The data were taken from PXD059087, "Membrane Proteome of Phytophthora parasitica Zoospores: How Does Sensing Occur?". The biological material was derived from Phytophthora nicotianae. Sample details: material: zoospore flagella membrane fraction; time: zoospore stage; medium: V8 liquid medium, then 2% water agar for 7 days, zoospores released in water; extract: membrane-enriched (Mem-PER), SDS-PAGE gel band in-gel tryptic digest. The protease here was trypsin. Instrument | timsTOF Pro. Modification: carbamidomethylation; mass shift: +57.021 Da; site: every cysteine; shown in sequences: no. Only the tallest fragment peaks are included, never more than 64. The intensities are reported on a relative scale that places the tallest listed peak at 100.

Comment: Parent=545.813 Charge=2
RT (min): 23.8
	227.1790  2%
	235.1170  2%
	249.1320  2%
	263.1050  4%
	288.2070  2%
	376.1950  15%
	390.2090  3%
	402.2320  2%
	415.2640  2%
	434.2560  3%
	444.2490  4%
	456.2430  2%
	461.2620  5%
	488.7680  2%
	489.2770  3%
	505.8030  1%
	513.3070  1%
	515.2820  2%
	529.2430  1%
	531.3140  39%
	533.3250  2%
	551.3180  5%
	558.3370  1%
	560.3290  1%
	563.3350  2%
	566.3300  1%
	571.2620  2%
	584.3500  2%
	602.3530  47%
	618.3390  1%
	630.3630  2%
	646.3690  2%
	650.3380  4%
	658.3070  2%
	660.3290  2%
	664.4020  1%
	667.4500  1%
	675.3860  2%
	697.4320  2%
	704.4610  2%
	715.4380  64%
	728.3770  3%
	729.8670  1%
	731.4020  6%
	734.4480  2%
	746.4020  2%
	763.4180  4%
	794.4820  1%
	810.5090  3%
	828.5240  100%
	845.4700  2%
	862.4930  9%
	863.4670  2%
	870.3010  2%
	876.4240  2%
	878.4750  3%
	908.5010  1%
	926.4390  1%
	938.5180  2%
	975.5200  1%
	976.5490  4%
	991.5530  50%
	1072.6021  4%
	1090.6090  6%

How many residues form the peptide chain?
It contains 10 residues.

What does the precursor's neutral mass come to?
Taking the proton mass 1.00728 off the m/z and then multiplying by 2 gives 1089.611 Da.

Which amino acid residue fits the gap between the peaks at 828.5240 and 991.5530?
The residue matching the gap of 163.0290 is methionine (M) with dioxidation, residue mass 163.0303.

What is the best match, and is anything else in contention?
VM(diox)LLAPTSVK
Conf.: strong, 90%

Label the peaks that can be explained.
y8 at 828.52, y7 at 715.44, y9 at 991.55, y6 at 602.35, y5 at 531.31, b3 at 376.20, b2 at 263.11, b4 at 489.28, y4 at 434.26, y8-H2O at 810.51, internal M(diox)LL at 390.21, y6-H2O at 584.35, y7-H2O at 697.43, y5-H2O at 513.31